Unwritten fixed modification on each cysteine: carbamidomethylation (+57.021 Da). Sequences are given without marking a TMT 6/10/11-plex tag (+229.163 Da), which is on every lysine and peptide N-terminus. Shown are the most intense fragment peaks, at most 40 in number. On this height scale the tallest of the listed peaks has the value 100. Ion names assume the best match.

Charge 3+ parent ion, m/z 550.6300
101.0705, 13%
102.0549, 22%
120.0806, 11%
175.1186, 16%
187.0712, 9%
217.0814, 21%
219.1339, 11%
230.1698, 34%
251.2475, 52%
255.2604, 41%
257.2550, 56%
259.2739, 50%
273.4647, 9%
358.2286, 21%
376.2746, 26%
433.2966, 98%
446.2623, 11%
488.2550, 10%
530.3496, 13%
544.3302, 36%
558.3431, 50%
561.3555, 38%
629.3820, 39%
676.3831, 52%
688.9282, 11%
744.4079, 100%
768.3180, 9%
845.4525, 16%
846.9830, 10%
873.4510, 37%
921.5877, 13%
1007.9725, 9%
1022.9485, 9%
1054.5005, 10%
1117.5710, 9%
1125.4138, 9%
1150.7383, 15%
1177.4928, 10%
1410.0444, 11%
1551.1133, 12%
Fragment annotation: 376.2746 -> y1 +K, 433.2966 -> y2 +G, 561.3555 -> y3 +Q, 676.3831 -> y4 +D, 358.2286 -> b1 +Q, 558.3431 -> b3 +SI, 629.3820 -> b4 +A, 744.4079 -> b5 +D, 873.4510 -> b6 +E, 544.3302 -> y3-NH3, 530.3496 -> a3, 845.4525 -> a6, 187.0712 -> internal-AD, 217.0814 -> internal-TD, 101.0705 -> Imm-Q, 102.0549 -> Imm-E, 230.1698 -> cleaved tag
Proposed peptide: QSIADETDQGK
Reliability: high, 99%
Formula: C63[13C]8H118N16[15N]2O26
Theoretical neutral mass: 1648.8674 Da
Explained intensity: 61%
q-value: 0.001
Protein's organism: Mytilus galloprovincialis
Order taken from the database: S2-I3

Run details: Organism(s): Mytilus galloprovincialis. The sample: run type: fraction series; material: gills; mixed conditions: control, solvent control (acetone) and TDCPP 10 µg/L at 7 and 28 days; extract: high pH reversed-phase peptide fraction; fraction: fraction 1. Protein cleavage by trypsin. The mass spectrometer used for acquisition was LTQ Orbitrap Elite.